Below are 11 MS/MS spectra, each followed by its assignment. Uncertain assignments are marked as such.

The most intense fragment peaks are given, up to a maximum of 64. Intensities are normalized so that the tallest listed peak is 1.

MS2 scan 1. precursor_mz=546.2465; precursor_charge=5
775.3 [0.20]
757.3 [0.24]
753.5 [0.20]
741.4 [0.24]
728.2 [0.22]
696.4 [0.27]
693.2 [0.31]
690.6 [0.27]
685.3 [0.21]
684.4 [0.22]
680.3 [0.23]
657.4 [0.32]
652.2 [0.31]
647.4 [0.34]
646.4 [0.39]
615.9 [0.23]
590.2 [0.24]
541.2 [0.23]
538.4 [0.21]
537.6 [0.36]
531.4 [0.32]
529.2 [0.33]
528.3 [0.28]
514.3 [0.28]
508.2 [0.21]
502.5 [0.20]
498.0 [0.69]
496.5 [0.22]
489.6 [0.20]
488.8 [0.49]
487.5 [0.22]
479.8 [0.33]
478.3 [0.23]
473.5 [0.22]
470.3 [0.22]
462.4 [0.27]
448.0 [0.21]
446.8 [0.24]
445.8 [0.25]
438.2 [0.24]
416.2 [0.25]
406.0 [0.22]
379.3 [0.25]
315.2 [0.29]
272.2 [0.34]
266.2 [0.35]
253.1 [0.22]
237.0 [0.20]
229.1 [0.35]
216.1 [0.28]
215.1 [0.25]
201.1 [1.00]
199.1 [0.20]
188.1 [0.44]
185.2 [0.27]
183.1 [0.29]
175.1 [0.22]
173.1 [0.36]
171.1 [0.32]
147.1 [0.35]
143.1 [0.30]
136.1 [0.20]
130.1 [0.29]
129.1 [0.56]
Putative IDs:
1) NTVDLVNTHHLHS(+79.97)SSDDEDDRLK, 0.50
2) NTVDLVNTHHLHSSS(+79.97)DDEDDRLK, 0.25
3) NTVDLVNTHHLHSS(+79.97)SDDEDDRLK, 0.15
4) NTVDLVNT(+79.97)HHLHSSSDDEDDRLK, 0.10
The doubt is over which residue is modified.
Observed mass: 2726.196 Da
What each peak is under the best match:
y1-18	129.1
y1	147.1
a2	188.1
b2-17	199.1
b2	216.1
y4^2	266.2
b3	315.2
y3	416.2
y7^2	445.8
b9^2	498.0
y4-17	514.3
y4	531.4
y5	646.4
y6	775.3

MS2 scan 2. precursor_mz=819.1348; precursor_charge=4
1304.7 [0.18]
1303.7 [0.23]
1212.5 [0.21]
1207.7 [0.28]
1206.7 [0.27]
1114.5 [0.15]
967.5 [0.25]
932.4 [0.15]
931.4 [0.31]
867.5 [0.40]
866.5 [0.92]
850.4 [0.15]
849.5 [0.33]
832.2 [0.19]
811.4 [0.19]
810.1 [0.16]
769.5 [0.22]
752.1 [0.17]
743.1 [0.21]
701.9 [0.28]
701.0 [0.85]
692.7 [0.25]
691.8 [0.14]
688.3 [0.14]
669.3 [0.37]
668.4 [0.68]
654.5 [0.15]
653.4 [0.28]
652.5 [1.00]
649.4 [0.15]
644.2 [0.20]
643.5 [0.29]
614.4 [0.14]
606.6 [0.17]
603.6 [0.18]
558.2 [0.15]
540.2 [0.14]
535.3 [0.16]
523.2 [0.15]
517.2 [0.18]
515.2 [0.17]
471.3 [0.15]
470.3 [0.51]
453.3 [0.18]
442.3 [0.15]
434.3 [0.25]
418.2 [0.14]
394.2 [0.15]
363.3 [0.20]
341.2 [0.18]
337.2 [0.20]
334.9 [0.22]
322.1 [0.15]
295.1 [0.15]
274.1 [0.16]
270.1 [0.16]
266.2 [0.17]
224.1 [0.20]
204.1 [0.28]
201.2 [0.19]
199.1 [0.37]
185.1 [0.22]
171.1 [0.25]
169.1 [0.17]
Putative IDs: no peptide assigned
Observed mass: 3272.510 Da

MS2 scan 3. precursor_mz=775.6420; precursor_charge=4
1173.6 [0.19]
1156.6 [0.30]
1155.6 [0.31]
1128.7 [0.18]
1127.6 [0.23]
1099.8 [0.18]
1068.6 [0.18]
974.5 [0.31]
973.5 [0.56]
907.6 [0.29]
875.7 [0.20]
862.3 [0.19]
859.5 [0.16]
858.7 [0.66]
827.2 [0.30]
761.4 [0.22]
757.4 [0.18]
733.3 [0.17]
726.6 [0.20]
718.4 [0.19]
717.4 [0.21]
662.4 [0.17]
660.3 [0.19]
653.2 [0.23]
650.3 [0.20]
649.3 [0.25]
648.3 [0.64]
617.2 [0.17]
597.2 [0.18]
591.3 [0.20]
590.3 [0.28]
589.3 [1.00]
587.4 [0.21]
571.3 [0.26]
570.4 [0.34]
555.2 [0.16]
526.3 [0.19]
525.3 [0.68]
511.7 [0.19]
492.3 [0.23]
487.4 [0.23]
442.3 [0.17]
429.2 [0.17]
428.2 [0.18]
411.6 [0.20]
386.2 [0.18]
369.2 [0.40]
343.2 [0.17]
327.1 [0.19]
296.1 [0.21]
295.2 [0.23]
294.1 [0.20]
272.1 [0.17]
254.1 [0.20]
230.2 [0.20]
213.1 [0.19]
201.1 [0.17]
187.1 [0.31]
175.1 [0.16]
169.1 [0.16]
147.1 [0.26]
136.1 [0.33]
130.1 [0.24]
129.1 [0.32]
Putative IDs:
1) KQELANSSDVTLPDRPLS(+79.97)PPLTAPPTM(+15.99)K, 0.95
Chemical formula: C131H220N35O47PS | Calculated mass: 3098.5359 Da | Share of listed intensity explained: 39% | Observed mass: 3098.539 Da
What each peak is:
y1-18 or b2^2	129.1
y1	147.1
y2	294.1
y5^2	295.2
b3 or b7^2	386.2
b9^2	487.4
y4	492.3
b5	570.4
b11^2	587.4
y5	589.3
y5 isotope	590.3
y6	660.3
y7	761.4
y16-98^2 or y15^2	858.7
y16^2	907.6
b9	973.5
b9 isotope	974.5
y10	1068.6
b11-18	1155.6
b11	1173.6

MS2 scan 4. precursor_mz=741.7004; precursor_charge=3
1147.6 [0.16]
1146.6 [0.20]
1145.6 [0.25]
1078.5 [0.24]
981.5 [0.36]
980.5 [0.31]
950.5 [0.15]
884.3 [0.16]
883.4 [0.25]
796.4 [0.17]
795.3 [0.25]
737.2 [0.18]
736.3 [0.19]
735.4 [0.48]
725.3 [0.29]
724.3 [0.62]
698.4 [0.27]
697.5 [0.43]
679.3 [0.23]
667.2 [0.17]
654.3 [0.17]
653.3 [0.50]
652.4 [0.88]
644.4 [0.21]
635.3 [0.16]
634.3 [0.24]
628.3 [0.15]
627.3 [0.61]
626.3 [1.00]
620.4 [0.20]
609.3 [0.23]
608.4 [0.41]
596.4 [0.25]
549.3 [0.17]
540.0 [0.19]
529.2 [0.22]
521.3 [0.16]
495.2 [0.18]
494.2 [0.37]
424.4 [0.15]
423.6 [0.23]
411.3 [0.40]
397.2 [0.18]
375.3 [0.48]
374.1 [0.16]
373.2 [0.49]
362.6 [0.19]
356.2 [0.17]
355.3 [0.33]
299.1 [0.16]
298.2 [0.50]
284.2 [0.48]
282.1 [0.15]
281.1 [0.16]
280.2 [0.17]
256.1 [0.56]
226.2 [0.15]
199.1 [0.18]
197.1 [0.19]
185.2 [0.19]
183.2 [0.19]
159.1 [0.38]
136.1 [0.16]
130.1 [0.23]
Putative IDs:
1) TPVLPSGPPIADPWAPSS(+79.97)PTR, 0.75
2) TPVLPSGPPIADPWAPS(+79.97)SPTR, 0.20
The doubt is over which residue is modified.
Observed mass: 2222.079 Da
What each peak is under the best match:
immonium W	159.1
b2	199.1
b3-18	280.2
b3	298.2
y3	373.2
y3 isotope	374.1
b8^2	375.3
b4	411.3
y5-98	529.2
y6-98	626.3
y5	627.3
y5 isotope	628.3
b7-18	634.3
b7	652.4
b7 isotope	653.3
y6	724.3
y6 isotope	725.3
y7	795.3
y8-98	883.4
y8-98 isotope	884.3
y9-98	980.5
y8	981.5
y9	1078.5
b12	1145.6
b12 isotope	1146.6

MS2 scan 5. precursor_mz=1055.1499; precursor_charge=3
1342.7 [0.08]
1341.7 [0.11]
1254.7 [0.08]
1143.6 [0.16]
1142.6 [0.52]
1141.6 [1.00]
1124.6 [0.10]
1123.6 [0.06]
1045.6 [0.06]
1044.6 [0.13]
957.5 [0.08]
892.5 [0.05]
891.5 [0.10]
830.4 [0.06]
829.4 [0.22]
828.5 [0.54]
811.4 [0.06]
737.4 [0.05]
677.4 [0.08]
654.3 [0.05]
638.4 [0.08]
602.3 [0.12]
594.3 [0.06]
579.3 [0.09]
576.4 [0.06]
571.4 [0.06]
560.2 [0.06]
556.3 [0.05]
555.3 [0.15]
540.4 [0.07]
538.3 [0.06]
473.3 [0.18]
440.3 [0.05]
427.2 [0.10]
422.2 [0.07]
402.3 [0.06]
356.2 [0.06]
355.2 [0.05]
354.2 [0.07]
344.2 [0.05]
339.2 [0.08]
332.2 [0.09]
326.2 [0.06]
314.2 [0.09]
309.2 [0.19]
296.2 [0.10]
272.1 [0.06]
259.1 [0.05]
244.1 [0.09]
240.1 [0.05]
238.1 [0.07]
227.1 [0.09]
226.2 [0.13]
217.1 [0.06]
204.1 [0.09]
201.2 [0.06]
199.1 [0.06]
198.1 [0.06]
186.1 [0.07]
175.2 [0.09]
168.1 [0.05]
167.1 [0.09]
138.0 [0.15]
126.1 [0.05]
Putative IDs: no reliable match
Observed mass: 3162.428 Da

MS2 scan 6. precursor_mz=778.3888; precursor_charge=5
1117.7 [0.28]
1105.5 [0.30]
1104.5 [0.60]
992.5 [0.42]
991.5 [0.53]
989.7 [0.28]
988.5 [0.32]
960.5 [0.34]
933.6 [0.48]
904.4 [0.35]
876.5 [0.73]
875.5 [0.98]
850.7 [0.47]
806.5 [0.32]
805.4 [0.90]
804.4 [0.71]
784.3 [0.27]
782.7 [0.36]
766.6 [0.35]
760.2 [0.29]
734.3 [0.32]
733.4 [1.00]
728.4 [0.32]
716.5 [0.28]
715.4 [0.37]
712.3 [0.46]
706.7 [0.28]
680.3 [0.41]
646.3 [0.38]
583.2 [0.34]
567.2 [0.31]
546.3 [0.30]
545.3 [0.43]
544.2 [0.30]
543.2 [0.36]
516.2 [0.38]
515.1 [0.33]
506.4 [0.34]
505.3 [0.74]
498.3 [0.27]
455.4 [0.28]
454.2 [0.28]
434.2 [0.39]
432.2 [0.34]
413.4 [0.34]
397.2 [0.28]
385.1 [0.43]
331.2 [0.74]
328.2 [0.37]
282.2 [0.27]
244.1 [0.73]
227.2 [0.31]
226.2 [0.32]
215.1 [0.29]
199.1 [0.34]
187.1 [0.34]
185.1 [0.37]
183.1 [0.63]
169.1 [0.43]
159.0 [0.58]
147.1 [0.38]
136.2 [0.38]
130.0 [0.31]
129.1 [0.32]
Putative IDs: not identified
Observed mass: 3886.908 Da

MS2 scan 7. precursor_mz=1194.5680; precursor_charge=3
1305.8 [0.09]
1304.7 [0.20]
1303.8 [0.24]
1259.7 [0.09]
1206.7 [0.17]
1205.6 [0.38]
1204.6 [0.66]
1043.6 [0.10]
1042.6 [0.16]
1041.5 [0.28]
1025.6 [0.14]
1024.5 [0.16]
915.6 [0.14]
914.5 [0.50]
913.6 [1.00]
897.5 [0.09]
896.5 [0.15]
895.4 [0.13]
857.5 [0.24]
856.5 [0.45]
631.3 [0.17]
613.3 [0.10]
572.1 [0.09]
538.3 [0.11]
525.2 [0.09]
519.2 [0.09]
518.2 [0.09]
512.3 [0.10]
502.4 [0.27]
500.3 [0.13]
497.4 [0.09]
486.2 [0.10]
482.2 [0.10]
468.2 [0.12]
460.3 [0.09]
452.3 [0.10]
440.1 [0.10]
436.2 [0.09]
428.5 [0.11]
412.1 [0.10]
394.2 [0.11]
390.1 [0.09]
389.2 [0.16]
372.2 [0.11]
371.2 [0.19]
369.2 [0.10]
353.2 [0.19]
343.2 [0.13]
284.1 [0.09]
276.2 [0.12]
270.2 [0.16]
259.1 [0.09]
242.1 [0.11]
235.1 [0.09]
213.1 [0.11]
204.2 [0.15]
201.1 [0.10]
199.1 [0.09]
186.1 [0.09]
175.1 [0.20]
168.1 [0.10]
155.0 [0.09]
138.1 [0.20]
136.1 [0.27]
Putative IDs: no reliable match
Observed mass: 3580.682 Da

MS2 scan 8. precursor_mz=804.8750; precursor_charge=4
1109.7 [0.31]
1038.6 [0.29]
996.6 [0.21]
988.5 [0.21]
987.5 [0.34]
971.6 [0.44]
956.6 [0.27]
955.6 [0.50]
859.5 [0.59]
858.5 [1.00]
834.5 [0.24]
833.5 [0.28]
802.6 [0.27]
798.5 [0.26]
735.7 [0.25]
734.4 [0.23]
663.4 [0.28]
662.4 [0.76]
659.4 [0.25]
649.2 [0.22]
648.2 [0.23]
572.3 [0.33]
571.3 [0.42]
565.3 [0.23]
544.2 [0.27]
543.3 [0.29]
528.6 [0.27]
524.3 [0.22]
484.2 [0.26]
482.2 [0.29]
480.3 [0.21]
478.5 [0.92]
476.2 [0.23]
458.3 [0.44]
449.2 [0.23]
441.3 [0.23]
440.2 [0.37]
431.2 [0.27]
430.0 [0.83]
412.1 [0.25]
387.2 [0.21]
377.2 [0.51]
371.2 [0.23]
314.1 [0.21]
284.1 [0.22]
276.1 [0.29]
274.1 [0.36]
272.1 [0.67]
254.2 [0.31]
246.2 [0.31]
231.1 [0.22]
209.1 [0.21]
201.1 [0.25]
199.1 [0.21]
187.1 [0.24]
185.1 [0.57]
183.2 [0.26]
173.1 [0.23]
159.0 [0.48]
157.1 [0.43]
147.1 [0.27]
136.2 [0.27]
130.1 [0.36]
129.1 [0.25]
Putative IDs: unknown
Observed mass: 3215.471 Da

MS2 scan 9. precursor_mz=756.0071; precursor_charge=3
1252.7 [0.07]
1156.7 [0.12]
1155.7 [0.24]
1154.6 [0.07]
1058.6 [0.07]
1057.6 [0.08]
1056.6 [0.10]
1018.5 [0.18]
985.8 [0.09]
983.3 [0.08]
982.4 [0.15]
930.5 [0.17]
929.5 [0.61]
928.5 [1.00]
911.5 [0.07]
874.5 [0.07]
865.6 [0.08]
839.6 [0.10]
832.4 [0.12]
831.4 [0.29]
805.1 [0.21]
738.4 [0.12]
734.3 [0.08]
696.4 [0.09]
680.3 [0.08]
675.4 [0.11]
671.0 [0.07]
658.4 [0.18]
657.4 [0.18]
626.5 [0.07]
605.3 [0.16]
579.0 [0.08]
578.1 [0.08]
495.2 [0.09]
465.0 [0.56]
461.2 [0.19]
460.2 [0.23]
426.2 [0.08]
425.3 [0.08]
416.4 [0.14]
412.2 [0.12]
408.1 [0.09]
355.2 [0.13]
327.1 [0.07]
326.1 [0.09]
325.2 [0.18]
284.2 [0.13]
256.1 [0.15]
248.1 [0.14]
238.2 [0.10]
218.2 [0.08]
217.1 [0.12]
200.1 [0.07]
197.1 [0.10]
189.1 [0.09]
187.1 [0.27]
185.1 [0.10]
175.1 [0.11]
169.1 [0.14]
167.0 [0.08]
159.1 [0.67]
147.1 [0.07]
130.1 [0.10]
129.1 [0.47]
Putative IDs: none found
Observed mass: 2264.999 Da

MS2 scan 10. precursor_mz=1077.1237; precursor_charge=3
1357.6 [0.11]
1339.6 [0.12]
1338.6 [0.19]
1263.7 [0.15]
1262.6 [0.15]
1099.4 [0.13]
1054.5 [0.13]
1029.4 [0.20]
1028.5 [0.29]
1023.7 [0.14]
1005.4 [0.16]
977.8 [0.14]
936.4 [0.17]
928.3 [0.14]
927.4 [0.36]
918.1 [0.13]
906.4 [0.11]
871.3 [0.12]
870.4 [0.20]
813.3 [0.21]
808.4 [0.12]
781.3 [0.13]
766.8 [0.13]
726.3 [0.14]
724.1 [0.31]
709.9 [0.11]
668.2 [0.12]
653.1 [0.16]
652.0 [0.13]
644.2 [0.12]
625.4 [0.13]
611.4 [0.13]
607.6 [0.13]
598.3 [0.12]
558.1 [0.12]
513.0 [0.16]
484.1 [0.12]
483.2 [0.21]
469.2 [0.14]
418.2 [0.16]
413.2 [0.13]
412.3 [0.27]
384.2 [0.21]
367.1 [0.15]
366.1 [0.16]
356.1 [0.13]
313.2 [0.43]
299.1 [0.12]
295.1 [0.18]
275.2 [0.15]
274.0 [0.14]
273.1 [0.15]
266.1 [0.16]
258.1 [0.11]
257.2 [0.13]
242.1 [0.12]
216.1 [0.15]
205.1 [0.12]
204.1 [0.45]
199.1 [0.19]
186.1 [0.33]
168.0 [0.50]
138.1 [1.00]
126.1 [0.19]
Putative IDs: unassigned
Observed mass: 3228.349 Da

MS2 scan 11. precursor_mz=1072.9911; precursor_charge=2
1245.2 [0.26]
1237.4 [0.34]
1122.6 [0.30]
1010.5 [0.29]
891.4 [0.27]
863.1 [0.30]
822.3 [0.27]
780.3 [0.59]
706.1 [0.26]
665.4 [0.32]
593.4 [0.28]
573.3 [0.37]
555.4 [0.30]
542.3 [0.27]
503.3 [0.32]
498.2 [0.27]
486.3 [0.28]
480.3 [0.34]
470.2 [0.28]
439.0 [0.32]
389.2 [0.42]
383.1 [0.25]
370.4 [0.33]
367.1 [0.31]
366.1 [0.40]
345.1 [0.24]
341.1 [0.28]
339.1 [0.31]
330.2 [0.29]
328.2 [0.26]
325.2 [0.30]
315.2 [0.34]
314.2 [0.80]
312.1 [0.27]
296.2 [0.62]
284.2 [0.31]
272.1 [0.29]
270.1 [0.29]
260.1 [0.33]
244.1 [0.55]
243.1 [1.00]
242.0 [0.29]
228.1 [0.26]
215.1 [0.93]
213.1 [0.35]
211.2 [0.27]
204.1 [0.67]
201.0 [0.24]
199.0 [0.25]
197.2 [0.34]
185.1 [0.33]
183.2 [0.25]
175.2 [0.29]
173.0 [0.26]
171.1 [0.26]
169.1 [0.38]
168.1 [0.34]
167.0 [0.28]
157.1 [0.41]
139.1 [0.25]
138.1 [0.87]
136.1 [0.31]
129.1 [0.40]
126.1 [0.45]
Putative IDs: no peptide assigned
Observed mass: 2143.968 Da

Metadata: Sample: Mus musculus. Acquired on Orbitrap Fusion Lumos. Low-resolution MS/MS; allow 0.5 m/z on fragment masses.